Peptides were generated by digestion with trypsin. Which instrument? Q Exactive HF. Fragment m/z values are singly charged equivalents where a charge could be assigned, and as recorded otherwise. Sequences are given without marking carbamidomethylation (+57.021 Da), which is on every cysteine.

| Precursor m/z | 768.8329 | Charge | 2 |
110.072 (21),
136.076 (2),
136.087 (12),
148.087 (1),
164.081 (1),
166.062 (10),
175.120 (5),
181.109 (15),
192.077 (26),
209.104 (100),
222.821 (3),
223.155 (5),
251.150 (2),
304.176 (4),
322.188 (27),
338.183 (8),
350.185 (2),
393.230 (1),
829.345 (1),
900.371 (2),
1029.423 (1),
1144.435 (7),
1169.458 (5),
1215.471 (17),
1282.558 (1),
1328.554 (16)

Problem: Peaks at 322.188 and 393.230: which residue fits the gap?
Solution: The gap amounts to 71.042; the matching residue is alanine (A) at residue mass 71.037.

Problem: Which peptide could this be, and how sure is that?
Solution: AHIAS[Formyl]EACMAEYR
Match probability: 90%

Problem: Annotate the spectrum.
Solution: 110.07 = imm H; 136.08 = imm Y; 175.12 = y1; 181.11 = a2; 209.10 = b2; 223.16 = HI-CO internal; 251.15 = HI internal; 304.18 = b3-H2O; 322.19 = b3; 338.18 = y2; 393.23 = b4; 829.35 = y6; 900.37 = y7; 1029.42 = y8; 1144.44 = y9; 1215.47 = y10; 1328.55 = y11